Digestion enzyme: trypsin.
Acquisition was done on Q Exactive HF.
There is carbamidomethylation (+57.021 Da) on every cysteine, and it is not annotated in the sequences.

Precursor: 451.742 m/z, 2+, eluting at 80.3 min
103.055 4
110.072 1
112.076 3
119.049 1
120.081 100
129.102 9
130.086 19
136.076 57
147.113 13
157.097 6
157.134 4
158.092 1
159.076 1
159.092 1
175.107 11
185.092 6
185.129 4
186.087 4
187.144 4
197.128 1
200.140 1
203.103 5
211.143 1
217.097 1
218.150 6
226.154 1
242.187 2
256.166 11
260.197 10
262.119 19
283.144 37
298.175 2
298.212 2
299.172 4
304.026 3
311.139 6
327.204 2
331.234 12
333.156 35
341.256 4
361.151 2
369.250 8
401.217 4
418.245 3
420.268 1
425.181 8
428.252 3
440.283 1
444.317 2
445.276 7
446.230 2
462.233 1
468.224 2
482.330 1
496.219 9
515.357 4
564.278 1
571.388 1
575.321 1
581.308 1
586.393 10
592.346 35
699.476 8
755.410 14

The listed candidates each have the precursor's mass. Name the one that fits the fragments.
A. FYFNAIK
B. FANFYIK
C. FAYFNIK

FYFNAIK, choice A. b and y ions matched to peaks: 7 for A, 4 for B and 3 for C.

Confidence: 0.99
Interpreted peaks: 120.081 (imm. F), 129.102 (y1-H2O), 130.086 (y1-NH3), 136.076 (imm. Y), 147.113 (y1), 157.134 (int AI-CO), 158.092 (int NA-CO), 185.129 (int AI), 186.087 (int NA), 242.187 (y2-H2O), 260.197 (y2), 262.119 (int FN), 283.144 (a2), 299.172 (int NAI), 311.139 (b2), 331.234 (y3), 333.156 (int FNA), 425.181 (int YFN), 428.252 (y4-NH3), 445.276 (y4), 496.219 (int YFNA), 575.321 (y5-NH3), 592.346 (y5), 755.410 (y6)
Probably mixed in: TTLAALIAK, 2+, precursor 451.29. Ions: 203.103 (b2), 218.150 (y2), 444.317 (y4), 515.357 (y5), 586.393 (y6), 699.476 (y7)